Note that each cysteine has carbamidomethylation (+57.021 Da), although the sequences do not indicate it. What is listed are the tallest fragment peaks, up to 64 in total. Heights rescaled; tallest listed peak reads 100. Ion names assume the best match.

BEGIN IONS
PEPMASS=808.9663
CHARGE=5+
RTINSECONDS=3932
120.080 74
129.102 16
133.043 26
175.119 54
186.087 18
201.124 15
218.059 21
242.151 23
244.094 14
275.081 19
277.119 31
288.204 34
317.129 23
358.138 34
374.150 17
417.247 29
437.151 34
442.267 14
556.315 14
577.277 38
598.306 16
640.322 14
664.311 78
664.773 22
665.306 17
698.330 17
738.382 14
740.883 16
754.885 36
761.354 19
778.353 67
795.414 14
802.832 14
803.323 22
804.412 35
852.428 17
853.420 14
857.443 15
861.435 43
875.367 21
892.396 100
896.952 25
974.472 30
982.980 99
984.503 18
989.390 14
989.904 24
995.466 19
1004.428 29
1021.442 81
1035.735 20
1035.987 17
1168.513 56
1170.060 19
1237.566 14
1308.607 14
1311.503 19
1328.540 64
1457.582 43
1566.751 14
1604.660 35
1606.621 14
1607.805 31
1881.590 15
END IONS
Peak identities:
- 892.396: y7
- 982.980: b18^2+
- 1021.442: y8
- 664.311: y5
- 120.080: F immonium
- 778.353: y6
- 1328.540: y10
- 1168.513: y9
- 175.119: y1
- 861.435: b15^2+
- 1457.582: y11
- 577.277: y4
- 754.885: b13^2+
- 1604.660: y12
- 804.412: b14^2+
- 358.138: internal ENN
- 288.204: y2
- 437.151: internal FEC
- 1607.805: b14
- 277.119: internal FE
- 974.472: b18-NH3^2+
- 417.247: y3
- 1004.428: y8-NH3
- 133.043: C(cam) immonium
- 896.952: b16^2+
- 317.129: internal VGC
- 242.151: internal LQ
- 664.773: y10^2+
- 218.059: internal GC
- 875.367: y7-NH3
- 275.081: internal GCG
- 1311.503: y10-NH3
- 186.087: internal NA
- 698.330: b12^2+
- 852.428: b15-H2O^2+
- 374.150: internal VGCG
- 201.124: b2
- 857.443: b8
- 556.315: b5
- 244.094: internal EN
- 640.322: b6-NH3
- 802.832: y12^2+
- 795.414: b14-H2O^2+
- 989.390: y16^2+
- 442.267: b4
Ranked matches:
1) LSLQNTAEIQHCLVNAGDVGCGVFECFENNSCEIR (99%)
Calculated monoisotopic mass: 4039.7921 Da
Precursor error: +0.7 ppm
Bonds covered: 23 of 34
Protein: Stanniocalcin-2 (STC2, O76061)
Order taken from the database: L1-S2, L3-Q4, T6-E8, I9-C12, G17-D18, G20-V23

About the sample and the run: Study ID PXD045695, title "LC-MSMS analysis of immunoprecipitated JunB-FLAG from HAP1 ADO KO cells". The sample originates from Homo sapiens. Conditions of this sample: strain: HAP1; material: cells; genotype: ADO knockout, transfected with JUNB-FLAG plasmid; health: chronic myelogenous leukemia derived cell line; treatment: non-targeting control siRNA; dose: 25 nM siRNA; medium: IMDM; extract: JUNB-FLAG immunoprecipitation (Flag-Trap), Arg-C digest. MS/MS on Orbitrap Eclipse, fragmentation by HCD.